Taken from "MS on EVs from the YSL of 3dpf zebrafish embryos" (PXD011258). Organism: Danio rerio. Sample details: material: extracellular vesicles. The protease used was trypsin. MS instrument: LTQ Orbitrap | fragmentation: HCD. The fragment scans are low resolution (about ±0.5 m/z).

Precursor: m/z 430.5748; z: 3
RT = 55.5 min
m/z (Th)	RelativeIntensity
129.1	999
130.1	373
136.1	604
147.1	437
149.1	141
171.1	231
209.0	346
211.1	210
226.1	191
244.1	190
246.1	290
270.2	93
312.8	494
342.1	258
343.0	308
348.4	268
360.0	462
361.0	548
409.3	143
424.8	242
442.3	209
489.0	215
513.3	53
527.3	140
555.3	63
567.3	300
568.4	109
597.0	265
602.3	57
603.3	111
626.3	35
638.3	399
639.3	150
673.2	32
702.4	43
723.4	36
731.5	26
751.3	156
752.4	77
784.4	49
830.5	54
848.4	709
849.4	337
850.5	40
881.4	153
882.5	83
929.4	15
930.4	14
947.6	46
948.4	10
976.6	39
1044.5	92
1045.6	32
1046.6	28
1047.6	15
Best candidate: PTDKPLASAYVK (0.99)
Molecular formula: C59H96N14O18
Matched intensity: 56%
Measured neutral mass: 1288.703 Da
Specificity: one end was not made by the enzyme
Matched peaks: [(129.1, "y1-H2O"), (136.1, "immonium Y"), (147.1, "y1"), (171.1, "a2"), (246.1, "y2"), (270.2, "b5 2+"), (409.3, "y3"), (442.3, "b4"), (489.0, "y9 2+"), (567.3, "y5"), (568.4, "y5 iso1"), (597.0, "y11 2+"), (638.3, "y6"), (639.3, "y6 iso1"), (723.4, "b7"), (751.3, "y7"), (752.4, "y7 iso1"), (830.5, "y8-H2O"), (848.4, "y8"), (849.4, "y8 iso1"), (881.4, "b9"), (882.5, "b9 iso1"), (976.6, "y9"), (1044.5, "b10"), (1045.6, "b10 iso1")]